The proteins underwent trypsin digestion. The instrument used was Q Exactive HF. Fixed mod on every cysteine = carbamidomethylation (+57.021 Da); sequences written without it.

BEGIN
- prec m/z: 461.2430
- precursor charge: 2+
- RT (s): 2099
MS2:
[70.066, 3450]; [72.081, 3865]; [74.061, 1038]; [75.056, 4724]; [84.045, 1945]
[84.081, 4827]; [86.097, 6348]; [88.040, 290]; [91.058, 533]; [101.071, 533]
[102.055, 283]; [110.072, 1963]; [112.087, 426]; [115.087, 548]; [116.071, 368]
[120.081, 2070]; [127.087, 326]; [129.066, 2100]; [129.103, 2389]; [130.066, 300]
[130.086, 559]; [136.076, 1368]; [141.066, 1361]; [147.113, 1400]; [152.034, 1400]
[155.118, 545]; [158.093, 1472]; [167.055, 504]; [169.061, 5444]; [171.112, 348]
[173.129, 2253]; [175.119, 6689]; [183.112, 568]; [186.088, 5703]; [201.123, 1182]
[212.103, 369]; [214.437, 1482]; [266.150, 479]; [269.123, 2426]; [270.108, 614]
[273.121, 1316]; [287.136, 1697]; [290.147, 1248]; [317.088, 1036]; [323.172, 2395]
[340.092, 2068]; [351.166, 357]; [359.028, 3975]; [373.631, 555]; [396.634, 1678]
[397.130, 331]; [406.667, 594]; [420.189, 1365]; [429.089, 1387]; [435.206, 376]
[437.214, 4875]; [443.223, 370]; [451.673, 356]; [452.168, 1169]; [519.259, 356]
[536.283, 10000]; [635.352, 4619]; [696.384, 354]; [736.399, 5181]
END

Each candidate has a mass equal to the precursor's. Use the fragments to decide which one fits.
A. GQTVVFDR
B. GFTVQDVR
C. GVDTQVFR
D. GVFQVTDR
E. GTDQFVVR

A, sequence GQTVVFDR. The number of matched b and y ions is 8 for A, 1 for B, 1 for C, 2 for D and 1 for E.

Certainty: 99%
Annotation:
| m/z | ion |
|---|---|
| 72.081 | Imm-V |
| 74.061 | Imm-T |
| 84.045 | Imm-Q-NH3 |
| 88.040 | Imm-D |
| 101.071 | Imm-Q |
| 112.087 | Imm-R-NH3 |
| 120.081 | Imm-F |
| 158.093 | a2 |
| 169.061 | b2-NH3 |
| 173.129 | int. TV-CO |
| 175.119 | y1 |
| 183.112 | int. TV-H2O |
| 186.088 | b2 |
| 201.123 | int. TV |
| 269.123 | b3-H2O |
| 270.108 | b3-NH3 |
| 273.121 | y2-NH3 |
| 287.136 | b3 |
| 290.147 | y2 |
| 420.189 | y3-NH3 |
| 437.214 | y3 |
| 519.259 | y4-NH3 |
| 536.283 | y4 |
| 635.352 | y5 |
| 736.399 | y6 |